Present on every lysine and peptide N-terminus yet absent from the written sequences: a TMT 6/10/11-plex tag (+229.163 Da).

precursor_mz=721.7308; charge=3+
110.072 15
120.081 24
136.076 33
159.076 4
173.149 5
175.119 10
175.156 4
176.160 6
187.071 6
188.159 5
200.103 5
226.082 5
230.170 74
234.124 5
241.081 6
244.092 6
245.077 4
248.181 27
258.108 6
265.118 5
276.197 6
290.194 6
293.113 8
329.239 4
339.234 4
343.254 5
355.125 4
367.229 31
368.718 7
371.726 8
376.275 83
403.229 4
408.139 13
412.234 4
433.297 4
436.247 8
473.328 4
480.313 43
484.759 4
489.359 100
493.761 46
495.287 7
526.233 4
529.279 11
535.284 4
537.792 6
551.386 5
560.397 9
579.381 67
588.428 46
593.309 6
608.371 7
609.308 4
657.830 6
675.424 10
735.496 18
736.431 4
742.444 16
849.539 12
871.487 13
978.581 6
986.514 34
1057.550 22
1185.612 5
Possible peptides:
* HLVYEDAQENFVLK, 99%
Formula: C94[13C]8H157N21[15N]2O28 | Precursor error: -3.3 ppm | Intensity explained: 83% | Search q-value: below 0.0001 | From protein: Obscurin (OBSCN, A0A9L0SKN7) | Position in protein: 282-295 | Species: Equus caballus
What each peak is:
376.275 → y1
489.359 → y2
588.428 → y3
735.496 → y4
849.539 → y5
978.581 → y6
367.229 → b1
480.313 → b2
579.381 → b3
290.194 → b3(2+)
742.444 → b4
371.726 → b4(2+)
871.487 → b5
436.247 → b5(2+)
986.514 → b6
493.761 → b6(2+)
1057.550 → b7
529.279 → b7(2+)
1185.612 → b8
593.309 → b8(2+)
657.830 → b9(2+)
484.759 → b6-H2O(2+)
339.234 → a1
551.386 → a3
159.076 → int DA-CO
187.071 → int DA
200.103 → int AQ
226.082 → int EN-H2O
244.092 → int EN
245.077 → int ED
258.108 → int QE
265.118 → int YE-CO
293.113 → int YE
408.139 → int YED
110.072 → imm(H)
120.081 → imm(F)
136.076 → imm(Y)
230.170 → cleaved tag

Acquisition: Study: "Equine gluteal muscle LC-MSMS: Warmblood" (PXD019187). Species sampled: Equus caballus. Conditions of this sample: strain: Warmblood; material: gluteus medius muscle; mixed groups: myofibrillar myopathy and control horses in one TMT10 set; extract: RIPA buffer protein extract, tryptic peptides. Cleavage enzyme: trypsin. Acquisition was done on Q Exactive HF.